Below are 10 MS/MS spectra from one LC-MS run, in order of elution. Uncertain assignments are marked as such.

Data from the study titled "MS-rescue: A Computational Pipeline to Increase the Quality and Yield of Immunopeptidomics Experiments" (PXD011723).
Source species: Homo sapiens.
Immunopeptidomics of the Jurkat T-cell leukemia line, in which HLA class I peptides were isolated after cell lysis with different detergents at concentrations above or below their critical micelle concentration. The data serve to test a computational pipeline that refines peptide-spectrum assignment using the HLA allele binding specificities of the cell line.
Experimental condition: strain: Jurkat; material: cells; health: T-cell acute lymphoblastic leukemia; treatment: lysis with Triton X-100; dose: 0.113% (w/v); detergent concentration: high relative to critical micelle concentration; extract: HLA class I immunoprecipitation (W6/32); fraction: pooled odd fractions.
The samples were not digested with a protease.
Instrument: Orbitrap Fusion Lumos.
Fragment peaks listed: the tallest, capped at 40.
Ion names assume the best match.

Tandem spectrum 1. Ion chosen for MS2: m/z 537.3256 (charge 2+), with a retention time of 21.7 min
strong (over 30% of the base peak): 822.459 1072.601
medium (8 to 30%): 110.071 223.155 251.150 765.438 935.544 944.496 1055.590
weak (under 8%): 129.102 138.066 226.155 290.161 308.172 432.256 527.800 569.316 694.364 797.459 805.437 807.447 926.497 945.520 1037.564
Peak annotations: none
Proposed peptide: none found
Seems to contain ions of: HLGPVHREK (2+, m/z 536.80): 251.150 b2; 308.172 b3; 432.256 y3; 569.316 y4; 765.438 y6; 822.459 y7; 926.497 b8; 935.544 y8

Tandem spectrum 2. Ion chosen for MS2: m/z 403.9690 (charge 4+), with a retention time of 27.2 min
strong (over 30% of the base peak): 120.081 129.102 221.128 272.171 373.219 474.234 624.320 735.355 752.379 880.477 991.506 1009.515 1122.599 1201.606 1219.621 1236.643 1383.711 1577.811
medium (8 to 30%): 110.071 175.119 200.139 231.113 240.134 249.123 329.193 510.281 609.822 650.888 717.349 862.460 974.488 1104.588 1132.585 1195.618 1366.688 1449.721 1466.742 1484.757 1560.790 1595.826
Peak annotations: 175.119 y1; 272.171 y2; 373.219 y3; 510.281 y4; 624.320 y5; 752.379 y6; 880.477 y7; 1009.515 y8; 1122.599 y9; 1236.643 y10; 1383.711 y11; 1484.757 y12; 735.355 y6-NH3; 862.460 y7-H2O; 991.506 y8-H2O; 1104.588 y9-H2O; 1219.621 y10-NH3; 609.822 y10-H2O 2+; 1366.688 y11-NH3; 1466.742 y12-H2O; 474.234 b4-NH3; 221.128 internal TF-CO; 231.113 internal TF-H2O; 249.123 internal TF; 110.071 imm. H; 120.081 imm. F
Proposed peptide: KTFNLEKQNHTPR [almost certain, 99%]
Formula: C70H113N23O21; Calculated mass: 1611.8481 Da; Protein match: Non-POU domain-containing octamer-binding protein (NONO, Q15233); Location: 5-17

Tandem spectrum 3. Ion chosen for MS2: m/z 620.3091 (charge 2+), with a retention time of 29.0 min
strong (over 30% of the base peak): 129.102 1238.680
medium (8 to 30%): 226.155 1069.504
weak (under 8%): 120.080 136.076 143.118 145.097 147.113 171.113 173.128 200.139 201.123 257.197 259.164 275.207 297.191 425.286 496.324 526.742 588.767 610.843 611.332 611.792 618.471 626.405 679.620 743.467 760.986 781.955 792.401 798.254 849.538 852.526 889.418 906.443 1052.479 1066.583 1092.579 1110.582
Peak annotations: none
Proposed peptide: no confident match

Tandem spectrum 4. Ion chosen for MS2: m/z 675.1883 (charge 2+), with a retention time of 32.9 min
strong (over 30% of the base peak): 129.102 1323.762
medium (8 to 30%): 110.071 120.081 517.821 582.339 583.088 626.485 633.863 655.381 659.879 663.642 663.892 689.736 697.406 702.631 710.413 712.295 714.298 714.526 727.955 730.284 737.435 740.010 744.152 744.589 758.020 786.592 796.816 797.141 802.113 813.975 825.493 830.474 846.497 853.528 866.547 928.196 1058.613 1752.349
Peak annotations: none
Proposed peptide: unknown

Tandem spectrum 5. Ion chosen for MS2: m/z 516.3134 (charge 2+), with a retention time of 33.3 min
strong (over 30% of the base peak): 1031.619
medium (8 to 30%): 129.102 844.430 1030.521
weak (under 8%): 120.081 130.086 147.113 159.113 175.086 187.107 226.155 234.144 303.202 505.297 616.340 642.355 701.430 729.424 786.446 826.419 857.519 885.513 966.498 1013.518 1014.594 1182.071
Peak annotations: none
Proposed peptide: no peptide assigned

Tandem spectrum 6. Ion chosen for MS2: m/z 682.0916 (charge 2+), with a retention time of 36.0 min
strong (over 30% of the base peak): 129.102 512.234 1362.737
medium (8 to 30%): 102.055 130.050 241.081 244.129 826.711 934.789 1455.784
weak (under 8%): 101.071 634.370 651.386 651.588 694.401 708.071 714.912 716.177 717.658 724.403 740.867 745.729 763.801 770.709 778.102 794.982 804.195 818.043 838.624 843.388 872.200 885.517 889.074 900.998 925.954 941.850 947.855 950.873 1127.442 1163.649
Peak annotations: none
Proposed peptide: no reliable match

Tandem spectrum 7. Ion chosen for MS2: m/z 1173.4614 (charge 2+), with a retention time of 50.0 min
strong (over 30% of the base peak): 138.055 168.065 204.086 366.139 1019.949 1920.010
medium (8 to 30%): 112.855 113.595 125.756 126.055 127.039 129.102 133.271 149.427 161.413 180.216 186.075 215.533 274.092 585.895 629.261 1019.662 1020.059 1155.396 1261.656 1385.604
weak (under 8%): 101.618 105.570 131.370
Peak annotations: none
Proposed peptide: unidentified

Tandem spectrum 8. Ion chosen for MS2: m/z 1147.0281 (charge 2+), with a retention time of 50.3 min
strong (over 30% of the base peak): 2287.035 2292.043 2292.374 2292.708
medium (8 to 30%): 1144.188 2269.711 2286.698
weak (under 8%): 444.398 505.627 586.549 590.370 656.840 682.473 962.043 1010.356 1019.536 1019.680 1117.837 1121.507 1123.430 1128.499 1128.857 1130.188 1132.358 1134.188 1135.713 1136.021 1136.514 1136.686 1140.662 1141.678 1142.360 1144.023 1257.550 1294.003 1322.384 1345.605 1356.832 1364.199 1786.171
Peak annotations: none
Proposed peptide: none found

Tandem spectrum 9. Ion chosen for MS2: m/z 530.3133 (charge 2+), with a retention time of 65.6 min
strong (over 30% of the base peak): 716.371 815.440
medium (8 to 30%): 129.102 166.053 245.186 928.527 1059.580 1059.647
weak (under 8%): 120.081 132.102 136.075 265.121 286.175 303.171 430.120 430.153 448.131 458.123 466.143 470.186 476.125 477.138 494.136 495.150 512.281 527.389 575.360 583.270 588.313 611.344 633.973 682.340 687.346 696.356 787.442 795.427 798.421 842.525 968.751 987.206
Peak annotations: 132.102 y1; 245.186 y2; 588.313 b5; 716.371 b6; 815.440 b7; 928.527 b8; 798.421 b7-NH3; 787.442 a7; 687.346 internal PQSFQV; 120.081 imm. F
Proposed peptide: KPQSFQVIL [highly likely, 90%]
Formula: C50H82N12O13; Calculated mass: 1058.6124 Da; Protein match: Symplekin (SYMPK, Q92797); Location: 1046-1054

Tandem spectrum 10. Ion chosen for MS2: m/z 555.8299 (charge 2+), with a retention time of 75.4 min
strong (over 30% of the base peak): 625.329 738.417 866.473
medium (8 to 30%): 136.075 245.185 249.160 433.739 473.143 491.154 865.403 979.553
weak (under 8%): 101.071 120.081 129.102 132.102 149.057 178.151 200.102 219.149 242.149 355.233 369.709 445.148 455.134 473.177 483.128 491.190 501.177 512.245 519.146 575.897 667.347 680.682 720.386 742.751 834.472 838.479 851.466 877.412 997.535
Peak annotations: 132.102 y1; 245.185 y2; 512.245 b4; 625.329 b5; 738.417 b6; 369.709 b6 2+; 866.473 b7; 433.739 b7 2+; 979.553 b8; 355.233 y3-H2O; 838.479 a7; 242.149 internal IQ; 101.071 imm. Q
Proposed peptide: RPEEIIQIL [highly likely, 90%]
Formula: C50H87N13O15; Calculated mass: 1109.6445 Da; Protein match: MAGUK p55 subfamily member 7 (MPP7, Q5T2T1); Location: 197-205
Further peaks fit a co-eluting peptide: IYDKFIAQL (2+, m/z 555.81): 667.347 b5; 834.472 y7; 851.466 b7; 997.535 y8